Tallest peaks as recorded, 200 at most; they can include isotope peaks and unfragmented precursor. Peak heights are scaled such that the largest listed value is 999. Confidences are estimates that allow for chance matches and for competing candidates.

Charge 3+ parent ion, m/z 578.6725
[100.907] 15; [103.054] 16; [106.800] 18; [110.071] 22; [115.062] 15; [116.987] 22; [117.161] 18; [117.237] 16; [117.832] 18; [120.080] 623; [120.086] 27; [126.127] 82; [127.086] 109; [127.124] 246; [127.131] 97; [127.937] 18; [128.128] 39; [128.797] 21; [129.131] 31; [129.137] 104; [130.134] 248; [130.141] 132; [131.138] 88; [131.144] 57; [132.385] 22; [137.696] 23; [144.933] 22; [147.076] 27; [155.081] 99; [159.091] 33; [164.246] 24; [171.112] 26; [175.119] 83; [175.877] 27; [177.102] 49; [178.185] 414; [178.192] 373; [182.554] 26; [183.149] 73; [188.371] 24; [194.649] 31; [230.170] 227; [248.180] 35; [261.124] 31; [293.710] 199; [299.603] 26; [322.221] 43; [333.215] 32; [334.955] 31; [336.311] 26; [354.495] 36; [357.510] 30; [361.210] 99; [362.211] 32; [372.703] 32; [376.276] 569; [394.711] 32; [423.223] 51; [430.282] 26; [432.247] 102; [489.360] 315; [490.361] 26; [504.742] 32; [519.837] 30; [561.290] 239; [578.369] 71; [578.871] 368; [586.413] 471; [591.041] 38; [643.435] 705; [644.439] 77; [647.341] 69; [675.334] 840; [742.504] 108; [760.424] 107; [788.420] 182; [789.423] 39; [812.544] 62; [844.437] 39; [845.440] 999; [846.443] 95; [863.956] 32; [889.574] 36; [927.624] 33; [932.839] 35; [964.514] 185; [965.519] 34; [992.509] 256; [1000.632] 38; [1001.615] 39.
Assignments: 376.276 [y1 +K(+229.16)]; 489.360 [y2 +L]; 586.413 [y3 +P]; 293.710 [y3^2]; 643.435 [y4 +G]; 322.221 [y4^2]; 742.504 [y5 +V]; 889.574 [y6 +F]; 361.210 [b1 +(+229.16)-M]; 432.247 [b2 +A]; 561.290 [b3 +E]; 675.334 [b4 +N]; 788.420 [b5 +L]; 845.440 [b6 +G]; 992.509 [b7 +F]; 333.215 [a1]; 647.341 [a4]; 760.424 [a5]; 964.514 [a7]; 127.086 [GP-CO internal]; 155.081 [GP internal]; 171.112 [LG internal]; 120.080 [Imm-F]; 230.170 [tag ion]; 126.127 [tag reporter]; 127.124 [tag reporter]; 127.131 [tag reporter]; 128.128 [tag reporter]; 129.131 [tag reporter]; 129.137 [tag reporter]; 130.134 [tag reporter]; 130.141 [tag reporter]; 131.138 [tag reporter]; 131.144 [tag reporter]; 362.211 [b1+i]; 490.361 [y2+i]; 644.439 [y4+i]; 789.423 [b5+i]; 846.443 [b6+i]; 965.519 [a7+i]
Candidates, best first:
  (+229.16)-MAENLGFVGPLK(+229.16)	high, 99%
Mods: a TMT 6/10/11-plex tag on the N-terminus and a TMT 6/10/11-plex tag on K12 | Formula: C74[13C]8H134N16[15N]2O20S | Calculated monoisotopic mass: 1732.9952 Da | Precursor mass error: +0.3 ppm | Intensity explained: 75% | Order not fixed by the main ion series: none

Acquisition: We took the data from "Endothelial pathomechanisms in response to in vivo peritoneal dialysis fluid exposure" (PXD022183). Species sampled: Homo sapiens. The protein sample was treated with trypsin for digestion. Instrument: Q Exactive; fragmentation: HCD.